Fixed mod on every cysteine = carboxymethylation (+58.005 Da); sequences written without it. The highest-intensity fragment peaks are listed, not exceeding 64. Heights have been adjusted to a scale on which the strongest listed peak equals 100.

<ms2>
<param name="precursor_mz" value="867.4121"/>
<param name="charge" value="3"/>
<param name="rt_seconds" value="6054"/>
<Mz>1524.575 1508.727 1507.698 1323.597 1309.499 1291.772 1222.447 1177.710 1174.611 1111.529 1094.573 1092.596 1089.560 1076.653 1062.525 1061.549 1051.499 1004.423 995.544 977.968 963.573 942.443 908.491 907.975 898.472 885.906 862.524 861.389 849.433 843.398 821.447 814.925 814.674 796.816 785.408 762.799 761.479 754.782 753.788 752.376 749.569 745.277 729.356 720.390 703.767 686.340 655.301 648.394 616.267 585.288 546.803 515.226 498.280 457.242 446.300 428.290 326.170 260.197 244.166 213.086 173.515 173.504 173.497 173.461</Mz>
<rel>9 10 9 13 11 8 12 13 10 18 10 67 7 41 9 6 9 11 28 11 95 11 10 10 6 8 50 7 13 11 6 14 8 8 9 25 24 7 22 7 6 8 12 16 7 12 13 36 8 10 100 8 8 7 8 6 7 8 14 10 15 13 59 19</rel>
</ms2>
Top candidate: TFHETLNCCGSNTLTTLTTSVLK, probability 0.99
PTMs: only the fixed ones
Formula: C109H178N28O41S2
Calculated mass: 2599.2146 Da
Intensity explained: 39%
Cleavages seen: 15 of 22
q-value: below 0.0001
Measured neutral mass: 2599.214 Da
Stretches of unproven order: T1-E4, C9-G10, S20-V21, L22-K23
Peaks accounted for:
260.197  y2
428.290  y4-H2O
446.300  y4
515.226  b4
616.267  b5
648.394  y6
703.767  b12-NH3++
729.356  b6
753.788  b13-H2O++
761.479  y7
762.799  b13++
843.398  b7
862.524  y8
963.573  y9
1004.423  b8
1076.653  y10
1177.710  y11
1222.447  b10
1291.772  y12
1309.499  b11
1524.575  b13

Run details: Derived from Sus scrofa. Sample conditions: material: vocal fold; treatment: native (not decellularized). The enzyme used for digestion was trypsin. The instrument in this experiment was Orbitrap Fusion.